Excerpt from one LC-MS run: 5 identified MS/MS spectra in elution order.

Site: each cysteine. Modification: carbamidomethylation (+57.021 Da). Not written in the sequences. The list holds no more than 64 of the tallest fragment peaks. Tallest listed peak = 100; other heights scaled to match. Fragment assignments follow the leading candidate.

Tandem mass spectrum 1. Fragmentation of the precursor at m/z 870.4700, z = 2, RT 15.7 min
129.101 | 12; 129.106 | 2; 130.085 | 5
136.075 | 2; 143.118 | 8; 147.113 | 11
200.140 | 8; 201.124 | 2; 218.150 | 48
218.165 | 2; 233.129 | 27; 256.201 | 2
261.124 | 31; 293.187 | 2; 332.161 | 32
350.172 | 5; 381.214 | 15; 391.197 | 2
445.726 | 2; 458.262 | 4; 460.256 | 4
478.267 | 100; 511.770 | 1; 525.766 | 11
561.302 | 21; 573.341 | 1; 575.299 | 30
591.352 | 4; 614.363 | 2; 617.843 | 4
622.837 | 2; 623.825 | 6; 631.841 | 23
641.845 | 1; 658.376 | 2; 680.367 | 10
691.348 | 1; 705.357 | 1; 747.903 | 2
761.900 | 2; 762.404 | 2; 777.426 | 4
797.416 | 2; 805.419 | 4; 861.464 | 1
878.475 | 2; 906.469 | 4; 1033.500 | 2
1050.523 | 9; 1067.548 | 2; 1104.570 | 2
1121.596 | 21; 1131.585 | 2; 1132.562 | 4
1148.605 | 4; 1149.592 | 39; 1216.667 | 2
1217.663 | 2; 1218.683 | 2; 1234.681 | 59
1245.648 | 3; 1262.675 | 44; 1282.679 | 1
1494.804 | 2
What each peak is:
y1-H2O 129.10
y1-NH3 130.09
Y immonium 136.08
y1 147.11
y2-H2O 200.14
y2-NH3 201.12
y2 218.15
PY-CO internal 233.13
b2 256.20
PY internal 261.12
PYA internal 332.16
y3 381.21
b4 458.26
y4-H2O 460.26
y4 478.27
b9++ 525.77
b10++ 575.30
y5 591.35
b5 614.36
b11-H2O++ 622.84
b11++ 631.84
y11++ 641.85
b12++ 680.37
b13++ 761.90
b13++ isotope 762.40
b6 777.43
b14++ 797.42
y14-NH3++ 805.42
parent-H2O++ 861.46
a7 878.48
b7 906.47
b9-NH3 1033.50
b9 1050.52
a10 1121.60
b10-H2O 1131.59
b10-NH3 1132.56
b10 1149.59
a11 1234.68
b11-NH3 1245.65
b11 1262.68
y11 1282.68
Potential peptides:
- IK[Methyl]SDRYESGVIPYAK (strong)

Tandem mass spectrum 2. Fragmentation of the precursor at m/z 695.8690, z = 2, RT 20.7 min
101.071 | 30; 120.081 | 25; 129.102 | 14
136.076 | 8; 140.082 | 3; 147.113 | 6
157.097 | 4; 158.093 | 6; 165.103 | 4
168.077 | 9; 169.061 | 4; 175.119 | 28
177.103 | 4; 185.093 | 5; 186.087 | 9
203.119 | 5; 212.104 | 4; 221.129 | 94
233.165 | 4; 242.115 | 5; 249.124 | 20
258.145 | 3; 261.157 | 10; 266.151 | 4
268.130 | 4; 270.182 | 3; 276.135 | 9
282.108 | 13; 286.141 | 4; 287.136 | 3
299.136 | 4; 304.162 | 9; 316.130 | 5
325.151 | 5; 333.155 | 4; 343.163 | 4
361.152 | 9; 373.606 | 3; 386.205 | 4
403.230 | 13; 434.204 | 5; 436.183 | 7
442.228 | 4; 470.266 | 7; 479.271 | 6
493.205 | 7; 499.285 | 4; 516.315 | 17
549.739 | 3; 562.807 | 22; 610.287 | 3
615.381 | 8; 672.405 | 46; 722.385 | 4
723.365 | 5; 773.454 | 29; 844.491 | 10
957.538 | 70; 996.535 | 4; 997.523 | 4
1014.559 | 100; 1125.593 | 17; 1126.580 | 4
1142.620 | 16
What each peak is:
Q immonium 101.07
F immonium 120.08
GV-CO internal 129.10
GV internal 157.10
y1-NH3 158.09
y1 175.12
P[Oxidation]A internal 185.09
QG internal 186.09
a2 221.13
GP[Oxidation]A internal 242.12
b2 249.12
TGV internal 258.15
P[Oxidation]AT-H2O internal 268.13
GVI internal 270.18
FQ internal 276.14
P[Oxidation]AT internal 286.14
y2-NH3 287.14
QGP[Oxidation] internal 299.14
y2 304.16
FQG internal 333.16
GP[Oxidation]AT internal 343.16
y3-NH3 386.21
y3 403.23
b4 434.20
P[Oxidation]ATGV internal 442.23
y9-H2O++ 470.27
y9++ 479.27
y4-NH3 499.29
y4 516.32
y11-H2O++ 562.81
y5 615.38
y6 672.41
y7 773.45
y8 844.49
y9 957.54
y10 1014.56
y11-NH3 1125.59
y11 1142.62
Potential peptides:
- TFQGP[Oxidation]ATGVIVER (strong)

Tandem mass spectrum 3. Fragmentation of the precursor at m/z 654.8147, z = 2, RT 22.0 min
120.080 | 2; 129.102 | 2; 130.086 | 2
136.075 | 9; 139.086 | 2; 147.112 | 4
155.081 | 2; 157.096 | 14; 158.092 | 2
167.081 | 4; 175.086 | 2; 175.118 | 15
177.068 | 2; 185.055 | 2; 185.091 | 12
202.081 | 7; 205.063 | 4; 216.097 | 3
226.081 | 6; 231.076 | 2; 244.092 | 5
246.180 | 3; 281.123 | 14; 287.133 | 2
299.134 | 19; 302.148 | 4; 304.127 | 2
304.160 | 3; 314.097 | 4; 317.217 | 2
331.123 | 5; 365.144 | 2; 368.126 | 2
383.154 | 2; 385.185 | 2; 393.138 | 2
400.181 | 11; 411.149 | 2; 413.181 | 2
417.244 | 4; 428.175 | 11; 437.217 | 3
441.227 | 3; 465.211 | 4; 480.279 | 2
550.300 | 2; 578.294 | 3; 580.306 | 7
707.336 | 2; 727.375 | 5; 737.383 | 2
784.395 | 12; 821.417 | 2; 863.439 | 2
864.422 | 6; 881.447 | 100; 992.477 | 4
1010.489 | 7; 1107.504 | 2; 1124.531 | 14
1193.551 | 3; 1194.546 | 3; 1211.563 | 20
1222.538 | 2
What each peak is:
F immonium 120.08
Y immonium 136.08
PG internal 155.08
a2 157.10
y1-NH3 158.09
b2-H2O 167.08
y1 175.12
b2 185.09
SN internal 202.08
NE-CO internal 216.10
NE-H2O internal 226.08
NE internal 244.09
b3-H2O 281.12
y2-NH3 287.13
b3 299.13
PGF internal 302.15
y2 304.16
SNE internal 331.12
a4 400.18
b4-NH3 411.15
y3 417.24
b4 428.18
y7++ 441.23
PGFY internal 465.21
PGFYL internal 578.29
y4 580.31
PGFYLE internal 707.34
y5 727.38
y6 784.40
y7-H2O 863.44
y7-NH3 864.42
y7 881.45
y8-H2O 992.48
y8 1010.49
y9-NH3 1107.50
y9 1124.53
y10-H2O 1193.55
y10-NH3 1194.55
y10 1211.56
Potential peptides:
- PSNEPGFYLER (very strong)

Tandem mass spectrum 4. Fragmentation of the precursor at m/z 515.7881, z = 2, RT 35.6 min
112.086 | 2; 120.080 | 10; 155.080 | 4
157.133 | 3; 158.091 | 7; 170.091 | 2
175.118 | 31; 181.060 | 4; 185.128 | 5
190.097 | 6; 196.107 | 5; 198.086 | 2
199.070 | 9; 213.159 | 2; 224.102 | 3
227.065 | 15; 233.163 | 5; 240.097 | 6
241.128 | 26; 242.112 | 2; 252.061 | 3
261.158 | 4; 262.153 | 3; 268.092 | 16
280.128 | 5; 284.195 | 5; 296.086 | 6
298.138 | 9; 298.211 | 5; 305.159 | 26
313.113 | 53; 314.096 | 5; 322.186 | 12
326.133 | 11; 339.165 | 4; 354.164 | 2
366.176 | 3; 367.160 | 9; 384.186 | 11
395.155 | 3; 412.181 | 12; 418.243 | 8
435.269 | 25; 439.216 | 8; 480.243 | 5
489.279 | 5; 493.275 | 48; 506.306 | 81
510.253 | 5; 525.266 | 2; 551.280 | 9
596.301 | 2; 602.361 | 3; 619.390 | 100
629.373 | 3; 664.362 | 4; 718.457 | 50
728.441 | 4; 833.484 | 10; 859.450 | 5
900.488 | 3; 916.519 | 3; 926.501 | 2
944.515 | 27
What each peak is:
R-NH3 immonium 112.09
F immonium 120.08
LA-CO internal 157.13
y1-NH3 158.09
a2 170.09
y1 175.12
b2-NH3 181.06
LA internal 185.13
b2 198.09
T[Dehydrated]D internal 199.07
VL internal 213.16
LF-CO internal 233.16
LF internal 261.16
T[Dehydrated]DV-H2O internal 280.13
VLA internal 284.20
b3-NH3 296.09
T[Dehydrated]DV internal 298.14
LAL internal 298.21
y2-NH3 305.16
b3 313.11
y2 322.19
a4 384.19
b4-NH3 395.16
b4 412.18
y3-NH3 418.24
y3 435.27
y4-NH3 489.28
y4 506.31
b5 525.27
b6 596.30
y5-NH3 602.36
y5 619.39
y6 718.46
y7 833.48
y8 916.52
Potential peptides:
- NT[Dehydrated]DVLALFR (strong)

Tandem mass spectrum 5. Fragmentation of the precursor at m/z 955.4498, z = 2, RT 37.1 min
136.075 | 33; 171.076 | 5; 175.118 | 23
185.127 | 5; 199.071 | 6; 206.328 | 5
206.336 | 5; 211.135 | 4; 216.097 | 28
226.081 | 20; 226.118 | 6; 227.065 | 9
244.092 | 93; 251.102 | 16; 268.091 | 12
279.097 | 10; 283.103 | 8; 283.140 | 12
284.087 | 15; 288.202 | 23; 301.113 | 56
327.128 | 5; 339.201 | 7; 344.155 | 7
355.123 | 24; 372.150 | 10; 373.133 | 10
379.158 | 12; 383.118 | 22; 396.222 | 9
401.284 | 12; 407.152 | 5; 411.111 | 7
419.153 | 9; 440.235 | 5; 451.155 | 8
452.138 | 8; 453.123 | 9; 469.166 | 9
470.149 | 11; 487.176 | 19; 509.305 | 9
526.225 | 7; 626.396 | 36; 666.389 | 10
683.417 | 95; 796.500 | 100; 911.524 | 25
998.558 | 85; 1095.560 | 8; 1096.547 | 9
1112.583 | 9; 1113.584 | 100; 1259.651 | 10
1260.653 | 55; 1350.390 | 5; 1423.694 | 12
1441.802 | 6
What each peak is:
Y immonium 136.08
y1 175.12
a2 216.10
b2-H2O 226.08
PQ internal 226.12
b2-NH3 227.07
b2 244.09
DY-CO internal 251.10
DY internal 279.10
b3-H2O 283.10
GPQ internal 283.14
b3-NH3 284.09
y2 288.20
b3 301.11
PQI internal 339.20
a4 344.16
b4-NH3 355.12
b4 372.15
EGAD internal 373.13
IGPQ internal 396.22
y3 401.28
GADY internal 407.15
b5-H2O 469.17
b5-NH3 470.15
b5 487.18
y5 626.40
y6-NH3 666.39
y6 683.42
y7 796.50
y8 911.52
y9 998.56
y10 1113.58
y11 1260.65
Potential peptides:
- NEGADYFN[Deamidated]SDIGPQILR (very strong)

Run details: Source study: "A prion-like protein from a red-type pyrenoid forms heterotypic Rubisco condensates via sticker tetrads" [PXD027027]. The origin of the sample is Phaeodactylum tricornutum CCAP 1055/1. Conditions of this sample: strain: CCAP 1055/1; material: cells, soluble lysate fraction; extract: anti-Rubisco co-immunoprecipitation; treatment: DSP crosslinking. Protease used: trypsin. Mass spectrometer Q Exactive, fragmentation HCD.